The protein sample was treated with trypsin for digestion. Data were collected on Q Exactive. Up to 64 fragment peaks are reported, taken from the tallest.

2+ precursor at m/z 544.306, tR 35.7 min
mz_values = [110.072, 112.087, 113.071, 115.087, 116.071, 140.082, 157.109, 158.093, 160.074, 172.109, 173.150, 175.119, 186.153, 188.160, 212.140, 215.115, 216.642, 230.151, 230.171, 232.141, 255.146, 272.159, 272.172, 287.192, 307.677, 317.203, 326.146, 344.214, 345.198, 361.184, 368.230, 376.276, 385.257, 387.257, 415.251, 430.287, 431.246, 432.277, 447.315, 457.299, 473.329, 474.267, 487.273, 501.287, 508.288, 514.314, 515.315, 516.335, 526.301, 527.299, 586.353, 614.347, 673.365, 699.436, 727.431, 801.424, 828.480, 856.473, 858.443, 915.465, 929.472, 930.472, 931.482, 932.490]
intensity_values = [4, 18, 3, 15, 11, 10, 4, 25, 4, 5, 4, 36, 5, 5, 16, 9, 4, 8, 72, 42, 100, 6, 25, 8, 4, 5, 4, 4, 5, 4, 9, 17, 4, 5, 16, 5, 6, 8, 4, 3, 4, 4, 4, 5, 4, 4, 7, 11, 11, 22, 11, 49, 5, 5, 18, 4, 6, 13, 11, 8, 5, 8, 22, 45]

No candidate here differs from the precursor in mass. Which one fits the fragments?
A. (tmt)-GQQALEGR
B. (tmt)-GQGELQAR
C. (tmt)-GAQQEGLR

Answer: A, (tmt)-GQQALEGR. b and y ions matched: 11 for A, 5 for B and 5 for C.

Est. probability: 0.99
Labelled peaks:
112.087	imm(R-17)
157.109	y_1-18
158.093	y_1-17
175.119	y_1
215.115	y_2-17
230.171	intact tag
232.141	y_2
287.192	b_1
361.184	y_3
387.257	a_2
415.251	b_2
474.267	y_4
515.315	a_3
527.299	y_5-18
586.353	a_4
614.347	b_4
673.365	y_6
699.436	a_5
727.431	b_5
801.424	y_7
828.480	a_6
856.473	b_6